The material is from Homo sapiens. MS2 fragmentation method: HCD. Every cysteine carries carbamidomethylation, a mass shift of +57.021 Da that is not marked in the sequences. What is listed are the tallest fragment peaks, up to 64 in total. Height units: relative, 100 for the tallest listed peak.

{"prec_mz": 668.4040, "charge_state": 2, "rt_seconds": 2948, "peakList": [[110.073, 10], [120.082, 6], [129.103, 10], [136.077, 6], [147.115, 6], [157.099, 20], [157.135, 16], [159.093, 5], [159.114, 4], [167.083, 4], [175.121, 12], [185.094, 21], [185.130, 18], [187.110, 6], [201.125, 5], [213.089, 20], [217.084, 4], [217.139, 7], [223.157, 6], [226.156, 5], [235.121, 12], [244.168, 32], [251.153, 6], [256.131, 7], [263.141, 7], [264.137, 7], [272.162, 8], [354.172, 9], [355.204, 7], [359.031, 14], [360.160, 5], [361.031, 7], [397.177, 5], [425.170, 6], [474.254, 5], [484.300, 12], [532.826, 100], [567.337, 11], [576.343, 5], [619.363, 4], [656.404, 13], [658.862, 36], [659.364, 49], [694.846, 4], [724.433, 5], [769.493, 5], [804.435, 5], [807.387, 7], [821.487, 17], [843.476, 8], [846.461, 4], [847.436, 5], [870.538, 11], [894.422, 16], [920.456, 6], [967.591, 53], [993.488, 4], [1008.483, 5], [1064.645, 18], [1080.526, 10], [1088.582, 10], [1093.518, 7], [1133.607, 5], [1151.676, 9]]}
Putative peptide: LASPPTLGLLEPK - secure
Mods: none
Explained intensity: 51%
Bond coverage: 8 of 12
From protein: Poly(U)-binding-splicing factor PUF60 (PUF60, Q9UHX1)
Taxon: Homo sapiens
Residues whose order the peaks leave open: L1-A2, G8-E11
Ions assigned: 147.115 -> y1; 244.168 -> y2; 656.404 -> y6; 769.493 -> y7; 870.538 -> y8; 967.591 -> y9; 484.300 -> y9 2+; 1064.645 -> y10; 532.826 -> y10 2+; 1151.676 -> y11; 576.343 -> y11 2+; 185.130 -> b2; 272.162 -> b3; 129.103 -> y1-H2O; 226.156 -> y2-H2O; 355.204 -> y3-H2O; 567.337 -> y11-H2O 2+; 157.135 -> a2; 157.099 -> internal-SP-CO; 167.083 -> internal-SP-H2O; 185.094 -> internal-SP; 256.131 -> internal-ASP